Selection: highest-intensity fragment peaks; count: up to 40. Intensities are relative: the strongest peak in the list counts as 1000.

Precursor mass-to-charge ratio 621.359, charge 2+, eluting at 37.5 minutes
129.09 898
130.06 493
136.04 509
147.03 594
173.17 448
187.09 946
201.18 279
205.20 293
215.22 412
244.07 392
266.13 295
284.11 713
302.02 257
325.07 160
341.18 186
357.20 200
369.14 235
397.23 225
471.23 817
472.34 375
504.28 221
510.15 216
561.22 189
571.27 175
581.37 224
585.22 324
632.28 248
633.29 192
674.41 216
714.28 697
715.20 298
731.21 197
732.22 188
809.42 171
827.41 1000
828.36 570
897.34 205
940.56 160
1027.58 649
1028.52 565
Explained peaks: y1 +K 147.03; y4 +PQV 471.23; y5 +N 585.22; y6 +E 714.28; y7 +I 827.41; y8 +I 940.56; y9 +S 1027.58; b2 +LT 215.22; b3 +S 302.02; y1-18 129.09; y3-17 357.20; y7-18 809.42; b3-18 284.11; b4-18 397.23; a2 187.09; y6 M+1 715.20; y7 M+1 828.36
Sequence: LTSIIENPQVK [high, 99%]
Molecular formula: C55H96N14O18
Calculated mass: 1240.7027 Da
Protein match: Myb-binding protein 1A-like protein (mybbp1a.L, A0A1L8HGB4)
Residues: 464-474
Neutral mass: 1240.703 Da

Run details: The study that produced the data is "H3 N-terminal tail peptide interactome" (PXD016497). Organism(s): Xenopus laevis. Protease: trypsin. How were the spectra acquired? On Orbitrap Fusion, using HCD. Expect fragment mass errors of up to 0.5 m/z.